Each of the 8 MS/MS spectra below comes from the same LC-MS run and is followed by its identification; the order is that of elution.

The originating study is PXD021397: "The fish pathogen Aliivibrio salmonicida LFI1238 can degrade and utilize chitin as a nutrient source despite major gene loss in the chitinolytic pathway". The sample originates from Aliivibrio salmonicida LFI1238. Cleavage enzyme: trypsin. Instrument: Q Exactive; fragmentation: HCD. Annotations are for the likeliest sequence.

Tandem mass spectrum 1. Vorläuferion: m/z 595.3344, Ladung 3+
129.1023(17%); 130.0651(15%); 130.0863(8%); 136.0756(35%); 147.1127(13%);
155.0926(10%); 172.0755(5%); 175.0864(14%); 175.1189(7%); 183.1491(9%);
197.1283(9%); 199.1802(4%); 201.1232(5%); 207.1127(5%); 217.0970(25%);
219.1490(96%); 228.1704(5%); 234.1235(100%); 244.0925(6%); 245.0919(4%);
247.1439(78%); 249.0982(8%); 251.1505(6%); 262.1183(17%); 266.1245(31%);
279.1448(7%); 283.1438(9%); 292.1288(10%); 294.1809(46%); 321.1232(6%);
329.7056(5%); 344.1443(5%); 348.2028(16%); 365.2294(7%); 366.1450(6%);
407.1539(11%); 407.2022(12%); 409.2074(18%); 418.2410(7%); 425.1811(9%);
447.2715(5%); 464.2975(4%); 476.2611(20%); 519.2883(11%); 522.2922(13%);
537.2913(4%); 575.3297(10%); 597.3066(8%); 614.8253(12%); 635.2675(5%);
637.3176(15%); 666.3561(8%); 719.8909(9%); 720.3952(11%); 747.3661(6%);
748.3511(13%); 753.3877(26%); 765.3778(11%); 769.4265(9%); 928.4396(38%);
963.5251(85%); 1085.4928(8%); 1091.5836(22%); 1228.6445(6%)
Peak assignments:
y1 175.1189
y4 418.2410
y5 519.2883
y6 666.3561
y7 753.3877
y9 963.5251
y10 1091.5836
y11 1228.6445
y11^2 614.8253
y13^2 719.8909
y14^2 769.4265
b2 247.1439
y10-H2O^2 537.2913
a2 219.1490
int PIH 348.2028
int VPIH 447.2715
int PIHQ 476.2611
y13^2 iso1 720.3952
Candidates, best first: {"VFVPIHQPISFTTAAR": "99%"}
Probably mixed in: NFYQDIDFK [z=2] - y1 147.1127, b2 262.1183, y2 294.1809, y3 409.2074, b3 425.1811, y4 522.2922, y5 637.3176, y6 765.3778, y7 928.4396

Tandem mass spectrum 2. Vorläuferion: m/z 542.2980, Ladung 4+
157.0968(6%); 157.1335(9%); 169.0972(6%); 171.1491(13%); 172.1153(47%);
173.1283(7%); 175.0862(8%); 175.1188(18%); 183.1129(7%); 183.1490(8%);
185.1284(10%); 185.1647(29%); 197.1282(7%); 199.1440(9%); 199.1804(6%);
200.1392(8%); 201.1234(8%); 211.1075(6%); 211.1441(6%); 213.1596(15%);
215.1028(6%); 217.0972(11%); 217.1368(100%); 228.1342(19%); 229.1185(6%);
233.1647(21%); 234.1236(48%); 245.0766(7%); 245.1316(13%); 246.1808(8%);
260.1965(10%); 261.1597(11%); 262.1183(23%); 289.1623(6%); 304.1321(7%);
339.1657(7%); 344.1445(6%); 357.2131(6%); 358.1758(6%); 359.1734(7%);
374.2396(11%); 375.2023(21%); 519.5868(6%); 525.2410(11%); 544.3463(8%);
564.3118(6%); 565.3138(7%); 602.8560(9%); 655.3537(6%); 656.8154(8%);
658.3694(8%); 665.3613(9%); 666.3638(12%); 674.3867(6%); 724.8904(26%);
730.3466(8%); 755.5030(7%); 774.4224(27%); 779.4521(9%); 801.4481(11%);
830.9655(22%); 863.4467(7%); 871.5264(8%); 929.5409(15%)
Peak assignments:
y2 260.1965
y3 374.2396
y5 544.3463
y7 801.4481
y8 929.5409
y10^2 602.8560
y12^2 724.8904
y13^2 774.4224
y14^2 830.9655
b2 245.1316
b3 359.1734
y3-NH3 357.2131
y11-H2O^2 658.3694
a2 217.1368
int VDE 344.1445
int INF 375.2023
Candidates, best first: {"MINFLVDEFKKEQGINLK": "99%"}

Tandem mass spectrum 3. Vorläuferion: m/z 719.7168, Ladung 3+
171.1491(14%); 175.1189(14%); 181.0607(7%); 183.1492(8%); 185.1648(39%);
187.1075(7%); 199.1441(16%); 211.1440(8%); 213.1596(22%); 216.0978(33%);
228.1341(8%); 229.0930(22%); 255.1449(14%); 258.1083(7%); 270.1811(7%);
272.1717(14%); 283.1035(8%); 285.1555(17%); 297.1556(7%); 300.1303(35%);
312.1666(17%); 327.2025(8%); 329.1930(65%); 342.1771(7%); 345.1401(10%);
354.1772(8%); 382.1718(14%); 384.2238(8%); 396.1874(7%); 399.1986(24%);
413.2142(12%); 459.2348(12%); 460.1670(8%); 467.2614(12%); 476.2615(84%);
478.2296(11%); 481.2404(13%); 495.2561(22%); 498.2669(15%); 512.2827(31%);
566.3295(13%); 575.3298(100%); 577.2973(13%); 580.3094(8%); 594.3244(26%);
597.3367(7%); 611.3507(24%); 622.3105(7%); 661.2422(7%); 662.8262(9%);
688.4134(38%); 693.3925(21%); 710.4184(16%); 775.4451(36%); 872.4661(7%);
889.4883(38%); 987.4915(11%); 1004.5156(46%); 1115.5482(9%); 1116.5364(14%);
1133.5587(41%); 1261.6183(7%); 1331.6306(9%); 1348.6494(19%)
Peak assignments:
y1 175.1189
y2 272.1717
y3 329.1930
y4 476.2615
y5 575.3298
y6 688.4134
y7 775.4451
y8 889.4883
y9 1004.5156
y10 1133.5587
y11 1261.6183
y12 1348.6494
b2 213.1596
b3 327.2025
b5 512.2827
b6 611.3507
b7 710.4184
y2-NH3 255.1449
y3-NH3 312.1666
y4-NH3 459.2348
y8-NH3 872.4661
y9-NH3 987.4915
y10-H2O 1115.5482
y10-NH3 1116.5364
y11-H2O^2 622.3105
y12-NH3 1331.6306
b5-NH3 495.2561
b6-NH3 594.3244
b7-NH3 693.3925
a2 185.1648
int VV-CO 171.1491
int VS 187.1075
int VV 199.1441
int SQ 216.0978
int LN 228.1341
int NN 229.0930
int QE 258.1083
int AVV 270.1811
int NAV 285.1555
int NNA 300.1303
int LNN 342.1771
int SQE 345.1401
int NAVV 384.2238
int NNAV 399.1986
int LNNA 413.2142
int SQED 460.1670
Candidates, best first: {"VLNNAVVVSQEDNSIVFGPR": "99%"}

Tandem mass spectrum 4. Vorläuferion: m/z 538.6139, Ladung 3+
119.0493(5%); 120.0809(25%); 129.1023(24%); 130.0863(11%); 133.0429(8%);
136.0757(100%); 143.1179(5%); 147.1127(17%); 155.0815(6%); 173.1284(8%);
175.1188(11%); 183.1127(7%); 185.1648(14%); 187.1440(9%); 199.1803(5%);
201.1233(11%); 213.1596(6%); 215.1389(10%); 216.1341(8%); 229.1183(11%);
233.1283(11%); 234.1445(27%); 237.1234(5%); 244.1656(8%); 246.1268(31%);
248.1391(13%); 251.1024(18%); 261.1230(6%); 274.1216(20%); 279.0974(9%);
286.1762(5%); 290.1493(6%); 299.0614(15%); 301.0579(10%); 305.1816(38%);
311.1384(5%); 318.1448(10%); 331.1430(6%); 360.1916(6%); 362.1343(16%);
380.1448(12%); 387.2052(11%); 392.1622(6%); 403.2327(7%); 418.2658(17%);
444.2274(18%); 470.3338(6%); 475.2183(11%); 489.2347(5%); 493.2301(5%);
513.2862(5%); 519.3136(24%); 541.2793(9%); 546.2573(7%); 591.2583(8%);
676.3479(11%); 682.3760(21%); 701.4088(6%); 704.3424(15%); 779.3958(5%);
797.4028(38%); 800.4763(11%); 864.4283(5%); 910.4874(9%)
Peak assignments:
y1 147.1127
y2 234.1445
y3 305.1816
y4 418.2658
y5 519.3136
y6 682.3760
y7 797.4028
y8 910.4874
b2 274.1216
b3 387.2052
b4 444.2274
b5 541.2793
b6 704.3424
y1-H2O 129.1023
y1-NH3 130.0863
y2-H2O 216.1341
y4-NH3^2 201.1233
y7-H2O 779.3958
a1 133.0429
a2 246.1268
a5 513.2862
a6 676.3479
int GP 155.0815
int TI-CO 187.1440
int TI 215.1389
int LD 229.1183
int PY-CO 233.1283
int DY-CO 251.1024
int PY 261.1230
int DY 279.0974
int TIA 286.1762
int GPY 318.1448
int DYT-H2O 362.1343
int DYT 380.1448
int PYLD 489.2347
int LDYT 493.2301
Imm-Y 136.0757
Candidates, best first: {"C(cam)LIGPYLDYTIASK": "99%"}

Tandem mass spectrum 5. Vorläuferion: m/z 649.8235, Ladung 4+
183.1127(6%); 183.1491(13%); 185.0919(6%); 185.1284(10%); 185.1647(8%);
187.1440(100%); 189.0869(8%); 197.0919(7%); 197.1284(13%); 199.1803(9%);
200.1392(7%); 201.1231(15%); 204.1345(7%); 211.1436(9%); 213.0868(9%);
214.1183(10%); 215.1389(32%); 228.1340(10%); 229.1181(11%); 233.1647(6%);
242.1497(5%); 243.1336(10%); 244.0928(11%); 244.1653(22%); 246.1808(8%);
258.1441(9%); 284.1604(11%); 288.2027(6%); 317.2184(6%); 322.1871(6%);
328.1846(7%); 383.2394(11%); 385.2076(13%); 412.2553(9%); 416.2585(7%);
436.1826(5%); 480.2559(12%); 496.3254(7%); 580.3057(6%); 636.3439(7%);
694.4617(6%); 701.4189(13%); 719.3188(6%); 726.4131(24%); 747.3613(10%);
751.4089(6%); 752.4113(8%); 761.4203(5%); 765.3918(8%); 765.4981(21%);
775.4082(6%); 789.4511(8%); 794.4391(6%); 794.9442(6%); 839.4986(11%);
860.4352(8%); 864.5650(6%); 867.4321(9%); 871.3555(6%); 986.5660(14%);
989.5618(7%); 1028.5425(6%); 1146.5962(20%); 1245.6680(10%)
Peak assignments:
y2 246.1808
y3 383.2394
y4 496.3254
y6 726.4131
y7 839.4986
y8 986.5660
y9 1146.5962
y10 1245.6680
b2 215.1389
b8 860.4352
b2-H2O 197.1284
b3-H2O 284.1604
b4-H2O 385.2076
a2 187.1440
int IS-H2O 183.1127
int ST 189.0869
int LN-CO 200.1392
int IS 201.1231
int LN 228.1340
int EL 243.1336
int NE 244.0928
Candidates, best first: {"TISTLNETGSM(ox)EAVC(cam)FLTELHVK": "90%"}

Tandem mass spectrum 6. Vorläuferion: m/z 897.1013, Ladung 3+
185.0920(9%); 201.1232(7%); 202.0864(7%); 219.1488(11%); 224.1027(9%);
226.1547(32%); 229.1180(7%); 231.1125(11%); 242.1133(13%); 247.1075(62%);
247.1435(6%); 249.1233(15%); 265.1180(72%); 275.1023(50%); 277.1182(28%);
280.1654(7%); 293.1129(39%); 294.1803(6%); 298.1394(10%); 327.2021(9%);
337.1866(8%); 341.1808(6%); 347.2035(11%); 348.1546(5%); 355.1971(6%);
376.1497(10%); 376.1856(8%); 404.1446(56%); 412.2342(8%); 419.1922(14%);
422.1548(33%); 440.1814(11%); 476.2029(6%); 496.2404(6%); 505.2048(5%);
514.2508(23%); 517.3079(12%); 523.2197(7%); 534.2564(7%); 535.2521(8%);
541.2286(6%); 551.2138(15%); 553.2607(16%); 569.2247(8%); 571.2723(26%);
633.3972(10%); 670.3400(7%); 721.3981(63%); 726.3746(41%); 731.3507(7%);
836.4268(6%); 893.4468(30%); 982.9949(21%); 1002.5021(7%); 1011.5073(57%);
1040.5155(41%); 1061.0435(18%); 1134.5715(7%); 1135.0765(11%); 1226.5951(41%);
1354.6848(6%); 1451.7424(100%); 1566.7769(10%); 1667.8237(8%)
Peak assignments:
y3 347.2035
y5 517.3079
y7 721.3981
y8 836.4268
y9 893.4468
y10 1040.5155
y11 1226.5951
y12 1354.6848
y13 1451.7424
y13^2 726.3746
y14 1566.7769
y15 1667.8237
y18^2 982.9949
y19^2 1011.5073
y20^2 1061.0435
y21^2 1134.5715
b2 293.1129
b3 422.1548
b4 569.2247
y19-H2O^2 1002.5021
b2-H2O 275.1023
b3-H2O 404.1446
b4-H2O 551.2138
a2 265.1180
a4 541.2286
int PS 185.0920
int SL 201.1232
int FV-CO 219.1488
int GPS-H2O 224.1027
int PK 226.1547
int GPS 242.1133
int FV 247.1435
int EF-CO 249.1233
int EF 277.1182
int DPK 341.1808
int GPSL 355.1971
int EFV 376.1856
int PKW 412.2342
int YEF 440.1814
int PSLTD 514.2508
int PKWFGD 731.3507
y21^2 iso1 1135.0765
Candidates, best first: {"EYEFVGPSLTDPKWFGDGFGIATR": "99%"}

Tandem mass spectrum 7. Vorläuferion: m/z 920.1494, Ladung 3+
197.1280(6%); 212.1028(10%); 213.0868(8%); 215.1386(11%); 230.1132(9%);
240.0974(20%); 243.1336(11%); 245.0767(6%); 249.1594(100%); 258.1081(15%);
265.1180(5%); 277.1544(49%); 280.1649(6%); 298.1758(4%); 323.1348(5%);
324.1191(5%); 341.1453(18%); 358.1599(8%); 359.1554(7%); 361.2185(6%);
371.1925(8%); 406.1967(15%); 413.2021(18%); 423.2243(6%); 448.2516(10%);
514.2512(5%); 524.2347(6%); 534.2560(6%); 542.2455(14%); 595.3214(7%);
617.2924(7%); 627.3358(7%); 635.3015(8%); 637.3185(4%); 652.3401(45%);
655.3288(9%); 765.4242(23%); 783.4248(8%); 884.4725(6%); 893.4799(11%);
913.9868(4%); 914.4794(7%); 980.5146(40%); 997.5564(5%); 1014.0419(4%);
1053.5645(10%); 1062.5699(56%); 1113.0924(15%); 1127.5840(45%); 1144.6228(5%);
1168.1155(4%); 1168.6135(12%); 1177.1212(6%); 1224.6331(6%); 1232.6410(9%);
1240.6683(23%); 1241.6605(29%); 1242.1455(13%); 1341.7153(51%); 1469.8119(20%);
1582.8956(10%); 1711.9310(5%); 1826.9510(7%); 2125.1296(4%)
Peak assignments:
y3 361.2185
y4 448.2516
y5 595.3214
y6 652.3401
y7 765.4242
y8 893.4799
y9 980.5146
y10 1127.5840
y11 1240.6683
y12 1341.7153
y13 1469.8119
y14 1582.8956
y15 1711.9310
y16 1826.9510
y16^2 913.9868
y18^2 1014.0419
y19^2 1062.5699
y20^2 1113.0924
y21^2 1177.1212
b2 277.1544
b3 406.1967
b4 534.2560
b5 635.3015
y19-H2O^2 1053.5645
y21-H2O^2 1168.1155
y21-NH3^2 1168.6135
y22-H2O^2 1232.6410
b5-H2O 617.2924
a2 249.1594
precursor-NH3^3 914.4794
int TL-H2O 197.1280
int QT-H2O 212.1028
int TL 215.1386
int QT 230.1132
int EQ-H2O 240.0974
int LE 243.1336
int DE 245.0767
int EQ 258.1081
int PSI-H2O 280.1649
int PSI 298.1758
int EQT-H2O 341.1453
int IDE 358.1599
int EQT 359.1554
int LEQ 371.1925
int PSID 413.2021
int PSIDE 542.2455
int PSIDEL 655.3288
Candidates, best first: {"YLEQTPSIDELKTLFSQLGFSSVR": "99%"}

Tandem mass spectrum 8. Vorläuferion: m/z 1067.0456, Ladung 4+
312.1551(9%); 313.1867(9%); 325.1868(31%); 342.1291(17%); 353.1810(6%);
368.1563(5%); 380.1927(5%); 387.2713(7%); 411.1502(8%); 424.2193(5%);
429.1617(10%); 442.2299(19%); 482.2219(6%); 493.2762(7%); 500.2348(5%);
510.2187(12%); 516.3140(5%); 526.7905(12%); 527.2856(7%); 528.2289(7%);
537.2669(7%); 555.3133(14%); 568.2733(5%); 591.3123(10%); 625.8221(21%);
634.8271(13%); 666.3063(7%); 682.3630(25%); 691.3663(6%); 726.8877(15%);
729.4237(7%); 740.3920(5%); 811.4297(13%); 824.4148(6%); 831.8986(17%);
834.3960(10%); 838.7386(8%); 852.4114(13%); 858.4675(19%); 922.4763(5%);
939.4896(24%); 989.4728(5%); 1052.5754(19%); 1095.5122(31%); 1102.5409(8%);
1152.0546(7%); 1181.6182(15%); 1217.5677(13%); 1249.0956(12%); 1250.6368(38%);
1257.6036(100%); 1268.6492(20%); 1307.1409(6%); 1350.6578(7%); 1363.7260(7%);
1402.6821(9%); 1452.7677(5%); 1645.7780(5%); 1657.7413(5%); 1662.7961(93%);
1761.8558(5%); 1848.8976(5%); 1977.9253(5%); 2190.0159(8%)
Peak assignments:
y3 387.2713
y4 516.3140
y6 729.4237
y7 858.4675
y9 1102.5409
y10 1217.5677
y12 1402.6821
y14 1662.7961
y14^2 831.8986
y15 1761.8558
y16 1848.8976
y17 1977.9253
y17^2 989.4728
y19 2190.0159
y19^2 1095.5122
y20^2 1152.0546
y22^2 1257.6036
y22^3 838.7386
y23^2 1307.1409
y24^2 1350.6578
b4 313.1867
b5 442.2299
b6 555.3133
b8 811.4297
b9 939.4896
b10 1052.5754
b11 1181.6182
b12 1268.6492
b14 1452.7677
y14-NH3 1645.7780
y22-NH3^2 1249.0956
b5-H2O 424.2193
b12-H2O 1250.6368
b13-H2O 1363.7260
int PNL 325.1868
int PDE 342.1291
int PDES 429.1617
int PDESV 528.2289
int PNLPD 537.2669
int PNLPDE 666.3063
Candidates, best first: {"AGLAELQQQIESIALSVPNLPDESVPYGKDEDENVEVLR": "99%"}